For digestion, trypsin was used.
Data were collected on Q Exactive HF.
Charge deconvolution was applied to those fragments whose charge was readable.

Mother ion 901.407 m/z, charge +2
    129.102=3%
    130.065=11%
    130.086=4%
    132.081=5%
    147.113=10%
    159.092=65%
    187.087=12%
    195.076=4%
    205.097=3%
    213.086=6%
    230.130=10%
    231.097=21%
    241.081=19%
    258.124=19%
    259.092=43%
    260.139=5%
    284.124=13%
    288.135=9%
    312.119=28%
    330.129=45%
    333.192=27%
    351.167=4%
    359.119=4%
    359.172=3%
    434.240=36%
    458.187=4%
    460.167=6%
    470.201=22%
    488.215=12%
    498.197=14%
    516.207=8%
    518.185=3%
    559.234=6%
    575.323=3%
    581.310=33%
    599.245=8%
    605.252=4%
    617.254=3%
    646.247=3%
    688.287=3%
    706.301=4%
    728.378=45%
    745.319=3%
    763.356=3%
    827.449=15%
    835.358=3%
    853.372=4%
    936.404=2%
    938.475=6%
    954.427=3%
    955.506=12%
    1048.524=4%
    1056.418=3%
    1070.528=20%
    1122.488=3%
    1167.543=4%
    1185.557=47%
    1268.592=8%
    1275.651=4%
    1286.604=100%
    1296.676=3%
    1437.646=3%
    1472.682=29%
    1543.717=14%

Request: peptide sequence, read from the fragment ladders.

Precursor: m/z 901.407; charge: 2+; neutral mass: 1800.799 Da.

y ions read from the C-terminal end; the starting point is water plus a proton (19.018):
y1 147.113: +128.095 = K
y2 333.192: +186.079 = W
y3 434.240: +101.048 = T
y4 581.310: +147.070 = F
y5 728.378: +147.068 = F
y6 827.449: +99.071 = V
y7 955.506: +128.057 = Q
y8 1070.528: +115.022 = D
y9 1185.557: +115.029 = D
y10 1286.604: +101.047 = T
y11 1472.682: +186.078 = W
y12 1543.717: +71.035 = A
From the final y ion to the whole peptide (MH+): 258.09 = maybe E + E

b ions: N-terminus first, starting mass one proton (1.007):
b2 259.092: +258.085 = maybe E + E
b3 330.129: +71.037 = A
b4 516.207: +186.078 = W
b5 617.254: +101.047 = T

That gives [gap 258.085]AWTDDQVFFTWK; these steps do not settle the rest.

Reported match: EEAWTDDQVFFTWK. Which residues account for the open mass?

Gap 258.085 -> EE (258.085)
Whole peptide: calculated 1800.800 Da, measured 1800.799.

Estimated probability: 99%
Peak assignments:
147.113	y1
333.192	y2
434.240	y3
581.310	y4
728.378	y5
827.449	y6
955.506	y7
1070.528	y8
1185.557	y9
1286.604	y10
1472.682	y11
1543.717	y12
259.092	b2
330.129	b3
516.207	b4
617.254	b5
129.102	y1-H2O
130.086	y1-NH3
938.475	y7-NH3
1167.543	y9-H2O
1268.592	y10-H2O
763.356	y12-H2O++
241.081	b2-H2O
312.119	b3-H2O
498.197	b4-H2O
599.245	b5-H2O
1056.418	b9-H2O
231.097	a2
488.215	a4
230.130	internal AW-CO
258.124	internal AW
260.139	internal WT-CO
288.135	internal WT
359.119	internal DDQ
359.172	internal AWT
458.187	internal DDQV
460.167	internal TDDQ
518.185	internal WTDD
159.092	imm W